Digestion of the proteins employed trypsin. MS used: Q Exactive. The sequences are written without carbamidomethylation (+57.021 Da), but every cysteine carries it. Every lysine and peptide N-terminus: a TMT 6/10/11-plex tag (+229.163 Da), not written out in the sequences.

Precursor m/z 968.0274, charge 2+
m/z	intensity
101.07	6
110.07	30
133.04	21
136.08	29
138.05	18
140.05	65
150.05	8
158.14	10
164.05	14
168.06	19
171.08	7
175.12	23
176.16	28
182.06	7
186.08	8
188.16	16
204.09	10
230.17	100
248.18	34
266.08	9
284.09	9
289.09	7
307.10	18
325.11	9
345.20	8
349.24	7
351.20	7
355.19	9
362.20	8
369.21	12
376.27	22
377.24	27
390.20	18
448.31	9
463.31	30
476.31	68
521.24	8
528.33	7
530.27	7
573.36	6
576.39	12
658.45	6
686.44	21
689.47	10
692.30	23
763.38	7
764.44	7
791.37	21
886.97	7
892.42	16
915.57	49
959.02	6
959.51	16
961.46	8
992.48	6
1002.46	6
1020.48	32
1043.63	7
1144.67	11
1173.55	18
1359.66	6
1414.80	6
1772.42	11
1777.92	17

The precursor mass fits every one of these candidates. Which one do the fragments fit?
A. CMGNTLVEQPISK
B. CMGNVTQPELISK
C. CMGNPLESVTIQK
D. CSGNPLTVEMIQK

Best fit: B

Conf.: 0.99
Peak annotations:
376.27 y(1)
463.31 y(2)
576.39 y(3)
689.47 y(4)
915.57 y(6)
1043.63 y(7)
1144.67 y(8)
1414.80 y(11)
390.20 b(1)
521.24 b(2)
692.30 b(4)
791.37 b(5)
892.42 b(6)
1020.48 b(7)
1359.66 b(10)
1002.46 b(7)-H2O
362.20 a(1)
763.38 a(5)
992.48 a(7)
959.02 precursor-H2O^2
959.51 precursor-NH3^2
101.07 imm. Q
133.04 imm. C(cam)
230.17 intact tag